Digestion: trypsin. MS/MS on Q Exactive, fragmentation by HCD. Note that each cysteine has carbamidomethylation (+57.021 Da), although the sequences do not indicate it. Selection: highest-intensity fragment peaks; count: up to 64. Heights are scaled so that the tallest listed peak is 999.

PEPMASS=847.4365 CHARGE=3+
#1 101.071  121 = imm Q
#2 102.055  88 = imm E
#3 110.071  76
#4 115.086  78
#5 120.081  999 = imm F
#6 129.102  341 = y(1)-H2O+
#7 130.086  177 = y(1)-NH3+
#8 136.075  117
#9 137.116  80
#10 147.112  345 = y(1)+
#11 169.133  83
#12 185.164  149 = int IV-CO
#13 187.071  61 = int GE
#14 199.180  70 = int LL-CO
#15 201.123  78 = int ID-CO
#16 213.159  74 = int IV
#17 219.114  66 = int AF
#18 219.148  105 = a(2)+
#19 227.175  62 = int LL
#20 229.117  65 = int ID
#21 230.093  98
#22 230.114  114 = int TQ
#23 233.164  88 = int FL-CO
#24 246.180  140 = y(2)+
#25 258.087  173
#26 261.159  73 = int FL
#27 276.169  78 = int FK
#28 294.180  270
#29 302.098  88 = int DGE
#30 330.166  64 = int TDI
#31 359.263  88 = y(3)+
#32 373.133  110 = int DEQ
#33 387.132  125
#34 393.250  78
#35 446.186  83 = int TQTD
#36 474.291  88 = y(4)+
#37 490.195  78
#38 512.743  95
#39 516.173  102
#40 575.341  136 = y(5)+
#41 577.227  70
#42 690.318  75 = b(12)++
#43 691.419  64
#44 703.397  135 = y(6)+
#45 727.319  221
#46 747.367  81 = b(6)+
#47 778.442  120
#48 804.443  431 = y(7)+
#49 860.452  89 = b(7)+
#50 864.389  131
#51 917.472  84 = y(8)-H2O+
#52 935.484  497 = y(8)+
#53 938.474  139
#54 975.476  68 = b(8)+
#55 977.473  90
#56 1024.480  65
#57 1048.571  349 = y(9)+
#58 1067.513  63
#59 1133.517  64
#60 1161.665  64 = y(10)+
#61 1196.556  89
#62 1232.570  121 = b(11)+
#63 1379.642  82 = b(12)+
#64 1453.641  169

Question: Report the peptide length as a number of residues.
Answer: 22 amino acid residues.

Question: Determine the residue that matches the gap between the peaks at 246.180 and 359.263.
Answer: Observed difference: 113.083. Matching residue: leucine or isoleucine (L/I). Residue mass: 113.084.

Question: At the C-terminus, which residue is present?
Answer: The residue is lysine (K).

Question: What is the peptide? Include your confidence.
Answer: VFKDEQIDGEAFLLMTQTDIVK
Probability: 0.99

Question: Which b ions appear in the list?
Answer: b6, b7, b8, b11 and b12.

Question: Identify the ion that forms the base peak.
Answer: Peak m/z 120.081 -> imm F: the immonium ion of phenylalanine.

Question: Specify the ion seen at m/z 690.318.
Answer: m/z 690.318: b(12)++, the first 12 residues (VFKDEQIDGEAF), charge 2+.